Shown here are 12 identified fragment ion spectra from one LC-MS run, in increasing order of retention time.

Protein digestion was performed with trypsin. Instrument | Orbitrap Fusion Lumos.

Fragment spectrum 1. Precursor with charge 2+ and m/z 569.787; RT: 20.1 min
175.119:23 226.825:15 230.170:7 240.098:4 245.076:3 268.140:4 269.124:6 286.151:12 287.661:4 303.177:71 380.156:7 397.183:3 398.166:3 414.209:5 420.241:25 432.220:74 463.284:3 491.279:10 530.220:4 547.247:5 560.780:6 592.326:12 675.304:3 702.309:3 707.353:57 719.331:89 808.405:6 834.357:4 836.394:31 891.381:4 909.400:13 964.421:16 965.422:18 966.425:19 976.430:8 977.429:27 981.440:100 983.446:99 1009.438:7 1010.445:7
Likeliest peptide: [+304.2071]-DATDEQR
Confidence in the match: 99%
Chemical formula: C39[13C]7H76N12[15N]2O19
Explained intensity: 54%
Peak assignments:
  175.119 y1
  245.076 int(DE)
  286.151 y2-NH3
  303.177 y2
  414.209 y3-H2O
  420.241 b1
  432.220 y3
  463.284 a2
  491.279 b2
  530.220 y4-NH3
  547.247 y4
  560.780 p-H2O 2+
  592.326 b3
  702.309 y6-NH3
  707.353 b4
  719.331 y6
  808.405 a5
  836.394 b5

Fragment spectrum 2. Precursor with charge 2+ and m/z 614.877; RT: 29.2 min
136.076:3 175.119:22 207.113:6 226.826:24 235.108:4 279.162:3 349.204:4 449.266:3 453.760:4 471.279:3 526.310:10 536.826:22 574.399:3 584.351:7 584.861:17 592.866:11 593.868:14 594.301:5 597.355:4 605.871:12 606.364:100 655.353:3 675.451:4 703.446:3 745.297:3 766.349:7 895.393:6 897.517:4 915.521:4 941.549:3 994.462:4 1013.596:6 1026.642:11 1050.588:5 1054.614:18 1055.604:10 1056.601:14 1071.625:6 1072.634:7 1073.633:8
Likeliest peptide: [+304.2071]-IREHTLR
Confidence in the match: 95%
Chemical formula: C47[13C]7H94N16[15N]2O14
Explained intensity: 40%
Peak assignments:
  175.119 y1
  471.279 b5 2+
  526.310 y4
  574.399 b2
  605.871 p-H2O 2+
  606.364 p-NH3 2+
  655.353 y5
  675.451 a3
  703.446 b3
  941.549 b5

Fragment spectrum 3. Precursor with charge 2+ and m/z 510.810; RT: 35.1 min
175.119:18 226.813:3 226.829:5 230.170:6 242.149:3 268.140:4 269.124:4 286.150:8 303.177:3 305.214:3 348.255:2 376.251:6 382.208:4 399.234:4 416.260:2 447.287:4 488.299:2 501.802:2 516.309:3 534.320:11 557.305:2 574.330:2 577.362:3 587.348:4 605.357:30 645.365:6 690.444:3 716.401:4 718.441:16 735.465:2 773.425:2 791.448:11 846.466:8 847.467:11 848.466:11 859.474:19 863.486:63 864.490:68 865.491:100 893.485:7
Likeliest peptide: [+304.2071]-AASALQR
Confidence in the match: 99%
Chemical formula: C37[13C]7H78N12[15N]2O13
Explained intensity: 28%
Peak assignments:
  175.119 y1
  286.150 y2-NH3
  303.177 y2
  305.214 cleaved tag
  348.255 a1
  376.251 b1
  399.234 y3-NH3
  416.260 y3
  447.287 b2
  501.802 p-H2O 2+
  516.309 b3-H2O
  534.320 b3
  557.305 y5-NH3
  574.330 y5
  577.362 a4
  587.348 b4-H2O
  605.357 b4
  645.365 y6
  690.444 a5
  718.441 b5

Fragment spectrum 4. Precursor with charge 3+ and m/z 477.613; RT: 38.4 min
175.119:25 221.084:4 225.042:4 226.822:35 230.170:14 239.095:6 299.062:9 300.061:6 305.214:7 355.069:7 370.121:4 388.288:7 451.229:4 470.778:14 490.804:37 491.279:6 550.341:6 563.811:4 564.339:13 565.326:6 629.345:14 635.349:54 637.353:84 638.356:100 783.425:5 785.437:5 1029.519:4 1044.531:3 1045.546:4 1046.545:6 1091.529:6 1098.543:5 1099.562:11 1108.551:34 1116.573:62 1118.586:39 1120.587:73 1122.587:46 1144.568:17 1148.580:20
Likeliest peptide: [+304.2071]-GEGK[+304.2071]FER
Confidence in the match: 90%
Chemical formula: C51[13C]14H105N13[15N]4O18
Explained intensity: 13%
Peak assignments:
  175.119 y1
  305.214 cleaved tag
  451.229 y3
  470.778 y5 2+
  490.804 b4 2+
  491.279 b2
  564.339 b5 2+

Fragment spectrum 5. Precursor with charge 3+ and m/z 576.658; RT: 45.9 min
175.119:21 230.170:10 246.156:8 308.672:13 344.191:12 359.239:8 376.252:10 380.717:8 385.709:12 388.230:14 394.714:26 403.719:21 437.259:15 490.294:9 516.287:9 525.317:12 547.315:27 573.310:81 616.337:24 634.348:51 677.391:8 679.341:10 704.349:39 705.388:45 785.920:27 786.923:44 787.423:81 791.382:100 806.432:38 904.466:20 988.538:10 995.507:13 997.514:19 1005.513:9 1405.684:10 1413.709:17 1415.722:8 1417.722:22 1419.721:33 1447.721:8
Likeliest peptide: [+304.2071]-MGADEK[+304.2071]EAIR
Confidence in the match: 90%
Chemical formula: C61[13C]14H128N16[15N]4O23S
Explained intensity: 5%
Peak assignments:
  175.119 y1
  359.239 y3
  525.317 y6 2+
  679.341 b4
Apparently also in the isolation window: [+304.2071]-AGGGSATLSM[+15.9949]GQAAAR, charge 3, m/z 575.97; its peaks: y2 246.156, y4 388.230, b3 490.294, y5 516.287, b4 547.315, y6 573.310, b5 634.348, b6 705.388, b7 806.432

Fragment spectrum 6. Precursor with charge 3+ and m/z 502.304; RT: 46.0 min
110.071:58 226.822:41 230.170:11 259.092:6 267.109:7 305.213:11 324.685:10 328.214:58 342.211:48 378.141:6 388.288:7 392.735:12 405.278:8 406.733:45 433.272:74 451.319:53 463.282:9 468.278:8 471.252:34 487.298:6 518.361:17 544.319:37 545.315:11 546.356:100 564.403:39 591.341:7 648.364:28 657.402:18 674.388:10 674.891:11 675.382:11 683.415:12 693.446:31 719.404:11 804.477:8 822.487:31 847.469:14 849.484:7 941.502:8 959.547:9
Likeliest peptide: [+304.2071]-QLHEELK[+304.2071]
Confidence in the match: 99%
Chemical formula: C55[13C]14H115N13[15N]4O19
Explained intensity: 64%
Peak assignments:
  110.071 H immonium
  259.092 int(EE)
  267.109 int(HE)
  305.213 cleaved tag
  342.211 b3 2+
  405.278 a1
  406.733 b4 2+
  433.272 b1
  451.319 y1
  471.252 b5 2+
  518.361 a2
  546.356 b2
  564.403 y2
  683.415 b3
  693.446 y3
  804.477 y4-H2O
  822.487 y4
  941.502 b5
  959.547 y5
Apparently also in the isolation window: [+304.2071]-GTQGAQLGGVGVR, charge 3, m/z 501.96; its peaks: b2 463.282, y5 487.298, y6 544.319, b3 591.341, b4 648.364, y7 657.402, b5 719.404

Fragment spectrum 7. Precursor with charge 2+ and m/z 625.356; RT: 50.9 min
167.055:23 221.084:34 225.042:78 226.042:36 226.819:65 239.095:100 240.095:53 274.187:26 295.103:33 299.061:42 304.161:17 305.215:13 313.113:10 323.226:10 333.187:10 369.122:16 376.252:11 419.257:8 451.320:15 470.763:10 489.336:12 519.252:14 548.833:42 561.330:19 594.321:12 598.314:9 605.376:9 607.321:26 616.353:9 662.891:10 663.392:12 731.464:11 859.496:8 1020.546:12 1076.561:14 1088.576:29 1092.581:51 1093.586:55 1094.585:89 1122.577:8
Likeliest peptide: [+304.2071]-ALLEGESAR
Confidence in the match: 90%
Chemical formula: C47[13C]7H93N13[15N]2O18
Explained intensity: 7%
Peak assignments:
  305.215 cleaved tag
  333.187 y3
  376.252 b1
  489.336 b2
  519.252 y5
  616.353 p-H2O 2+
  731.464 b4

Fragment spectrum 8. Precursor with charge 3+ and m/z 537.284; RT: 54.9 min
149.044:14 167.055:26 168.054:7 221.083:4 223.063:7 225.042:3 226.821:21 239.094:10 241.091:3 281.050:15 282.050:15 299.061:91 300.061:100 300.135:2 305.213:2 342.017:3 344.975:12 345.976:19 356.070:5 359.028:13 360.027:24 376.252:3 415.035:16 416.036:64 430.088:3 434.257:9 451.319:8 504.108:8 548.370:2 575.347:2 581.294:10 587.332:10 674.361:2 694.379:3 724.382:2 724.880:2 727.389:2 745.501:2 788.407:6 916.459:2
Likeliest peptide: [+304.2071]-EM[+15.9949]LQNSPMALR
Confidence in the match: 90%
Chemical formula: C61[13C]7H117N17[15N]2O21S2
Explained intensity: 8%
Peak assignments:
  305.213 cleaved tag
  434.257 b1
  581.294 b2
  587.332 y5
  674.361 y6
  694.379 b3
  788.407 y7
  916.459 y8

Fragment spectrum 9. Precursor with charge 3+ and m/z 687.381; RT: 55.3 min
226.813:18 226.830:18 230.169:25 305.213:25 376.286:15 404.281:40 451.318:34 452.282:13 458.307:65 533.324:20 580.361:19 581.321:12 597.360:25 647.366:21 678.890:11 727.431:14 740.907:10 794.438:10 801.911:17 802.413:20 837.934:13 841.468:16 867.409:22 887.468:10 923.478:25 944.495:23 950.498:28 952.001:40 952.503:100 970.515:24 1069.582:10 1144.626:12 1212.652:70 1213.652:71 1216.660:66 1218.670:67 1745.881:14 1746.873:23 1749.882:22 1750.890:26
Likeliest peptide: [+304.2071]-FEGNDTSK[+304.2071]DAVLR
Confidence in the match: 90%
Chemical formula: C77[13C]14H148N20[15N]4O29
Explained intensity: 18%
Peak assignments:
  305.213 cleaved tag
  452.282 b1
  458.307 y4
  581.321 b2
  597.360 y8 2+
  801.911 b9 2+
  802.413 b9 2+ isotope
  867.409 b5

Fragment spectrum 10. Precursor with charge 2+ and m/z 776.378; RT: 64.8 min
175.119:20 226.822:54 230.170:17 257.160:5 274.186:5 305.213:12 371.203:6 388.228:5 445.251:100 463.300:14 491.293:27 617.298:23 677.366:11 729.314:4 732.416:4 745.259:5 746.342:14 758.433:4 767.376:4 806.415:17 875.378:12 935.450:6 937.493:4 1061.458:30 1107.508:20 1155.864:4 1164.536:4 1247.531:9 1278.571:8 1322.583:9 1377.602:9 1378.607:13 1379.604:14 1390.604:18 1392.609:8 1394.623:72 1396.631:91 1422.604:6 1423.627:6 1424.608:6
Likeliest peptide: [+304.2071]-WWEEGDGNVR
Confidence in the match: 99%
Chemical formula: C63[13C]7H99N17[15N]2O21
Explained intensity: 50%
Peak assignments:
  175.119 y1
  257.160 y2-NH3
  274.186 y2
  305.213 cleaved tag
  371.203 y3-NH3
  388.228 y3
  445.251 y4
  463.300 a1
  491.293 b1
  617.298 y6
  677.366 b2
  729.314 y7-NH3
  746.342 y7
  767.376 p-H2O 2+
  806.415 b3
  875.378 y8
  935.450 b4
  1061.458 y9
  1107.508 b6
  1164.536 b7
  1278.571 b8

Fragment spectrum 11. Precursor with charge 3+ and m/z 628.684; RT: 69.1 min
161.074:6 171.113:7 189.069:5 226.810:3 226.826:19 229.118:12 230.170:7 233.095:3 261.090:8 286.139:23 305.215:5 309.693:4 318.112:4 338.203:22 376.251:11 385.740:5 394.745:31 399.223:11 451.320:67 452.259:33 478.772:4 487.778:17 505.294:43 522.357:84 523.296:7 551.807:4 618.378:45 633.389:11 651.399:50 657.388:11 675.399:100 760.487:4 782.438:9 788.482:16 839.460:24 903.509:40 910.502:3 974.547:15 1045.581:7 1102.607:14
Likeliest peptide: [+304.2071]-AELGLDAAGMEAK[+304.2071]
Confidence in the match: 99%
Chemical formula: C69[13C]14H140N16[15N]4O26S
Explained intensity: 80%
Peak assignments:
  161.074 int(GM-CO)
  171.113 int(LG)
  189.069 int(GM)
  229.118 int(LD)
  233.095 int(ME-CO)
  261.090 int(ME)
  286.139 int(GLD)
  305.215 cleaved tag
  318.112 int(GME)
  376.251 b1
  399.223 int(LGLD)
  451.320 y1
  505.294 b2
  522.357 y2
  618.378 b3
  633.389 y3-H2O
  651.399 y3
  657.388 b4-H2O
  675.399 b4
  760.487 a5
  782.438 y4
  788.482 b5
  839.460 y5
  903.509 b6
  910.502 y6
  974.547 b7
  1045.581 b8
  1102.607 b9

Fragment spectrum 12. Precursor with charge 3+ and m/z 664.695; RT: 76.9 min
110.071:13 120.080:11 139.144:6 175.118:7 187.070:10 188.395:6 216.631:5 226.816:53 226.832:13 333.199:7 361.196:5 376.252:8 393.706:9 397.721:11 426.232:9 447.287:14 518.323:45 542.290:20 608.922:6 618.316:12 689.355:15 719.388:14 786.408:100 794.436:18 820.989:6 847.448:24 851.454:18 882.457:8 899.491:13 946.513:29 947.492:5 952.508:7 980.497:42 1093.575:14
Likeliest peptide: [+304.2071]-AAAFEGELIPASQIDR
Confidence in the match: 99%
Chemical formula: C82[13C]7H143N21[15N]2O28
Explained intensity: 60%
Peak assignments:
  120.080 F immonium
  175.118 y1
  187.070 int(EG)
  376.252 b1
  393.706 y7 2+
  447.287 b2
  518.323 b3
  618.316 y5
  689.355 y6
  786.408 y7
  794.436 b5
  851.454 b6
  882.457 y8-NH3
  899.491 y8
  952.508 a7
  980.497 b7
  1093.575 b8